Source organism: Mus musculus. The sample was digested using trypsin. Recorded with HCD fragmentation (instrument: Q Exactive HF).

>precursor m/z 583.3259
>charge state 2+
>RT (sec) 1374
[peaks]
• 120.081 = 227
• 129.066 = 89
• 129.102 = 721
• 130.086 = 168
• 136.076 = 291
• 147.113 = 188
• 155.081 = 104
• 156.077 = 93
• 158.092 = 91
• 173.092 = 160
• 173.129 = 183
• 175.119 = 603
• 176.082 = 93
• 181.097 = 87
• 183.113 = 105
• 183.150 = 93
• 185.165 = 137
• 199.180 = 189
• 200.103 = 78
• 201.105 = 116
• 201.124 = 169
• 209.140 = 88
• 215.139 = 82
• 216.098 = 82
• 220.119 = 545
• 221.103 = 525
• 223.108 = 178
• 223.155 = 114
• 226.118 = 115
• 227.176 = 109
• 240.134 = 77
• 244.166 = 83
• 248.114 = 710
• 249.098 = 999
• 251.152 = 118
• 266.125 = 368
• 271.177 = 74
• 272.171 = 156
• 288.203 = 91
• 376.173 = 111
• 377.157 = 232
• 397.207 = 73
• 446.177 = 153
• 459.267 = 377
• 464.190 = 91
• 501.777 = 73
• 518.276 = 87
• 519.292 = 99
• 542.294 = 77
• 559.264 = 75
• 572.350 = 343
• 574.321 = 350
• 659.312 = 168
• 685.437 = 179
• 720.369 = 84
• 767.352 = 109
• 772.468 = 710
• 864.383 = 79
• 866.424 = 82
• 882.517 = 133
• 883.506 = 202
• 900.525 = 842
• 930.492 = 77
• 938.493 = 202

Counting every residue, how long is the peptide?
Peptide length = 10 residues.

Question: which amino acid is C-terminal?
Arginine, symbol R.

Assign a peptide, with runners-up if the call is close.
- QHQSLLGNIR (99%)

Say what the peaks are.
  249.10 b2-NH3
  900.53 y8
  248.11 b2-H2O
  772.47 y7
  175.12 y1
  459.27 y4
  266.13 b2
  574.32 prec-H2O++
  572.35 y5
  377.16 b3-NH3
  883.51 y8-NH3
  199.18 int(LL-CO)
  173.13 int(SL-CO)
  685.44 y6
  201.12 int(SL)
  882.52 y8-H2O
  376.17 b3-H2O
  227.18 int(LL)
  183.11 int(SL-H2O)
  519.29 y9++
  288.20 y2
  464.19 b4-NH3
  158.09 y1-NH3
  216.10 int(QS)
  271.18 y2-NH3

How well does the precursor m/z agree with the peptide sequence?
The error is +0.8 ppm, given a calculated m/z of 583.3255.

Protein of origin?
ATP synthase F(1) complex subunit alpha, mitochondrial (Atp5f1a, Q03265), residues 518 to 527.